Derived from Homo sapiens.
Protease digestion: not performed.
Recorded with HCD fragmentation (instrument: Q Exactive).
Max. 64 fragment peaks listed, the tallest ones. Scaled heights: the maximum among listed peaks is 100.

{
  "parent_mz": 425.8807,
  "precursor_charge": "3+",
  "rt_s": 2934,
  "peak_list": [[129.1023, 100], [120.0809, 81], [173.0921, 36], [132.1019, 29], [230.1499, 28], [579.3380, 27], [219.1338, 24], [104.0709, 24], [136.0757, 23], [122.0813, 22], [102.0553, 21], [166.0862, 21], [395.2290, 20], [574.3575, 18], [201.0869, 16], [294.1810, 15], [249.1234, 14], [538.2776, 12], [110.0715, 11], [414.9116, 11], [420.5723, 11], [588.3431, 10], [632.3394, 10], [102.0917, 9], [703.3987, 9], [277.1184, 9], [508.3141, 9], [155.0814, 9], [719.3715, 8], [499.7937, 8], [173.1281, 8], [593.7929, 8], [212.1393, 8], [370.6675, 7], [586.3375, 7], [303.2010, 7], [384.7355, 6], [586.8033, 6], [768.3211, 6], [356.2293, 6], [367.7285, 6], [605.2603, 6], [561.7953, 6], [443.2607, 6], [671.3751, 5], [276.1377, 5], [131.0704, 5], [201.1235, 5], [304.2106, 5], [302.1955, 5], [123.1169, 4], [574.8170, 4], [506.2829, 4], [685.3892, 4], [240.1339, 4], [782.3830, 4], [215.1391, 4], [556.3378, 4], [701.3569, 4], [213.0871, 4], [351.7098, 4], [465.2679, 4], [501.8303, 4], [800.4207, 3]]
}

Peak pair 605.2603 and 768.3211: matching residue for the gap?
The residue mass of tyrosine (Y) is 163.0633, which matches the gap of 163.0608.

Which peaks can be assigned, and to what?
120.08 is imm F, 173.09 is a2, 136.08 is imm Y, 102.06 is imm E, 166.09 is y1, 395.23 is y3, 201.09 is b2, 294.18 is y2, 538.28 is y8++, 508.31 is y4, 593.79 is y9-H2O++, 768.32 is b6, 605.26 is b5, 671.38 is y5, 506.28 is y8-CH4SO++, 800.42 is y6

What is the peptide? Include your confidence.
AEM(+15.99)KEYITKF
Est. probability: 99%
Other possibilities: none found

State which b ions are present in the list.
b2, b5 and b6.

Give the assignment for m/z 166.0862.
At m/z 166.0862: y1, corresponding to the last residue (F), charge 1+.